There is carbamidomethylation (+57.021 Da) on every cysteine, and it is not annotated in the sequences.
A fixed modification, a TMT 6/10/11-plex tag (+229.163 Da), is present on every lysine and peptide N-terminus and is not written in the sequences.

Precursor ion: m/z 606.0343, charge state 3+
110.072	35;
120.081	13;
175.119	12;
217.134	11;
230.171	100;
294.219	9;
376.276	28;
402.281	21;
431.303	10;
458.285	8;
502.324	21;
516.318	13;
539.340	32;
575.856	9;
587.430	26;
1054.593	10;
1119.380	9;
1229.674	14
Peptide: KPFAEFVYK, high, 99%
Modifications: only the fixed ones
Theoretical neutral mass: 1815.0903 Da
Error: -5.1 ppm
Bond coverage: 4 of 8
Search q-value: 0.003
Source protein: Dihydropyrimidinase (dpys, B1H1J6)
Measured neutral mass: 1815.081 Da
Assigned peaks: 120.081 (immonium F) | 230.171 (tag ion) | 294.219 (b1^2) | 376.276 (y1) | 516.318 (b5^2) | 539.340 (y2) | 587.430 (b1) | 1229.674 (y8)

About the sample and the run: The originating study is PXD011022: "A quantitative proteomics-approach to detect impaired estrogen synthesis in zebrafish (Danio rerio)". Species: Danio rerio. Conditions of this sample: material: liver; time: 21 days exposure. The protease used was trypsin. Analysis was carried out on Q Exactive.